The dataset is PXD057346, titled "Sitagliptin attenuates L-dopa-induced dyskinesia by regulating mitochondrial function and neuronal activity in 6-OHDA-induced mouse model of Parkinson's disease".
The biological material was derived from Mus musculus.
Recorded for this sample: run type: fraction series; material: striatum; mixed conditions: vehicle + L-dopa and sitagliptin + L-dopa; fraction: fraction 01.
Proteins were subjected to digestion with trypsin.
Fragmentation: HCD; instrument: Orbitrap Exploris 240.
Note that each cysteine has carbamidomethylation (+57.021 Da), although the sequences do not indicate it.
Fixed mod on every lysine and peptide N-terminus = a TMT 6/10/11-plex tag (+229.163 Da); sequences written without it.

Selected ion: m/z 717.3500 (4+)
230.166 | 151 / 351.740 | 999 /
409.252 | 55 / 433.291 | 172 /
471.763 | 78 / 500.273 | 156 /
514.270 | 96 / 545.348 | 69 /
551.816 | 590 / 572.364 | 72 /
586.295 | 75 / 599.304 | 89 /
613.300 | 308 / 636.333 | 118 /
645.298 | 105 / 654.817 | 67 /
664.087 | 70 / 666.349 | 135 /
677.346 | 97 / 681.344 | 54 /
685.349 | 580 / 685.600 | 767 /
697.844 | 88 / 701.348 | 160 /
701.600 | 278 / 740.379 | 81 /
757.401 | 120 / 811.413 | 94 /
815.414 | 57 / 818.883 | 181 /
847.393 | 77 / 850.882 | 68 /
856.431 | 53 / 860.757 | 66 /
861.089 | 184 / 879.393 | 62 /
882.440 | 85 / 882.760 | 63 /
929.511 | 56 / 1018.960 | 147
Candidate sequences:
- NQREAAQM(+15.99)DM(+15.99)VNDGVEDLRGK 90%
Modified residues: oxidation on M8 and oxidation on M10 | Protein: Glutathione S-transferase P 1 (Gstp1, P19157) | Location: 83-103 | Species: Mus musculus | Measured neutral mass: 2865.371 Da | Residues the ladder does not order: N1-E4, A5-Q7, M8-D9, M10-V11, N12-D13, G14-E16, L18-R19, G20-K21
Annotated peaks: 351.740: y4++ | 551.816: y8++ | 701.600: prec-CH4SO++++ M+1 | 433.291: y2 | 701.348: prec-CH4SO++++ | 230.166: tag ion | 666.349: y10++ | 757.401: b4 | 645.298: b9++ | 514.270: b7++ | 811.413: b5-NH3 | 740.379: b4-NH3 | 572.364: y3-NH3 | 929.511: y6-NH3 | 409.252: y5++